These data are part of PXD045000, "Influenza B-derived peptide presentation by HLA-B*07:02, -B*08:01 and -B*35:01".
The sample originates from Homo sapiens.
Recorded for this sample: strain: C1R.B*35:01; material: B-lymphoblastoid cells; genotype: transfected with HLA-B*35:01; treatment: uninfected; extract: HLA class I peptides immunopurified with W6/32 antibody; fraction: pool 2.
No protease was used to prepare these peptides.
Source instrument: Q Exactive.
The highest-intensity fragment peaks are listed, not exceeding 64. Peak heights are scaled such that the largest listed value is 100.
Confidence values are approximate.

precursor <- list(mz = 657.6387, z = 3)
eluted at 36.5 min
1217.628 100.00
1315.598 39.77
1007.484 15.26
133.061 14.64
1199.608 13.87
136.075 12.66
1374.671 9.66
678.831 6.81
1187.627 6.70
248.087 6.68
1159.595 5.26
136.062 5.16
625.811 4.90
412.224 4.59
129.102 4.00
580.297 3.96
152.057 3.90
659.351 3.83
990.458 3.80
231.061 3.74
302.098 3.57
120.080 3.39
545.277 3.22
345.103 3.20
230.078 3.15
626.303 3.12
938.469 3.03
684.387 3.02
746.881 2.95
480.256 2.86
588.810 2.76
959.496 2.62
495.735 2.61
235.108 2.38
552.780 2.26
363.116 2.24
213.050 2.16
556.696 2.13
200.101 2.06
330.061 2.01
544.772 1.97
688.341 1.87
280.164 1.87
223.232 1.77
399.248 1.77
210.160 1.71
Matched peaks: 133.061 is y1 | 248.087 is y2 | 363.116 is y3 | 399.248 is b3 | 684.387 is b6 | 959.496 is b8 | 480.256 is b8 2+ | 544.772 is b9 2+ | 1159.595 is b10 | 580.297 is b10 2+ | 1374.671 is b12 | 230.078 is y2-H2O | 231.061 is y2-NH3 | 345.103 is y3-H2O | 678.831 is b12-H2O 2+ | 302.098 is internal ADD | 120.080 is imm F | 136.075 is imm Y
Top candidate: NKRAVDFQEAQSYADDN
Match confidence: 99%
Mods: none
Molecular formula: C82H123N25O32
Calculated mass: 1969.8766 Da
Mass error: +9.0 ppm
Cleavages seen: 9 of 16
Order not fixed by the main ion series: N1-R3, A4-D6, F7-Q8, Q11-S12, Y13-A14